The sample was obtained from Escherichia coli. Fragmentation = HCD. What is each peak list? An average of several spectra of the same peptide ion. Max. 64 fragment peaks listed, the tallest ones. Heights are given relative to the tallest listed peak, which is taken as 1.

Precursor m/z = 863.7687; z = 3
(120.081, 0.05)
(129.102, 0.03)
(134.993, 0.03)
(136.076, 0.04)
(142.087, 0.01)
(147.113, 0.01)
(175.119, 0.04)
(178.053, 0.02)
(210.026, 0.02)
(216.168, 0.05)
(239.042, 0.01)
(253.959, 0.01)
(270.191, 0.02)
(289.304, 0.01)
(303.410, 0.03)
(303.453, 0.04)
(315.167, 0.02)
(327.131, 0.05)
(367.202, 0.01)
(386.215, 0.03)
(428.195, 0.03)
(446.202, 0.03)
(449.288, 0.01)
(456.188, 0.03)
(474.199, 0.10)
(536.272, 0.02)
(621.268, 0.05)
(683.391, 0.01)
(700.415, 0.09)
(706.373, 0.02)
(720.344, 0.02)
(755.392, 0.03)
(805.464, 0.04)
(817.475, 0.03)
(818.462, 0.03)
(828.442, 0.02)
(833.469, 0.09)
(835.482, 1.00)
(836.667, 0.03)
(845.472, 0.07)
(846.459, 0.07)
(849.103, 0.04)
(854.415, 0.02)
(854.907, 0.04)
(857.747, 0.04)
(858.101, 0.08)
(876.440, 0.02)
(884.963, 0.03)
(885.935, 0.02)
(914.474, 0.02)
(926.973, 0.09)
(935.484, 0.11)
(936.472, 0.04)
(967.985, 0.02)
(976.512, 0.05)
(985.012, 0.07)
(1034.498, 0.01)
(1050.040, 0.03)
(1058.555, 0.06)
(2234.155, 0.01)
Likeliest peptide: Q(pyro)NTFFVTNSGVQNRLETNRQPR (prob. 90%)
Modified residues: cyclisation to pyroglutamate on Q1 | Elemental formula: C110H173N37O36 | Calculated monoisotopic mass: 2588.2844 Da | Cleavages seen: 7 of 21 | Protein: Putative acyl-CoA thioester hydrolase YbhC (ybhC, P46130) | Residues: 251-272 | Species: Escherichia coli | Order not shown by the fragments: Q1-T3, N8-E16, T17-P21
Fragment annotation: 935.48 y16++; 474.20 b4+; 926.97 y16-NH3++; 858.10 precursor-NH3+++; 985.01 y17++; 1058.56 y18++; 976.51 y17-NH3++; 120.08 imm F; 621.27 b5+; 327.13 b3+; 175.12 y1+; 386.22 y6++; 456.19 b4-H2O+; 446.20 a4+; 1050.04 y18-NH3++; 884.96 y15++; 315.17 internal VTN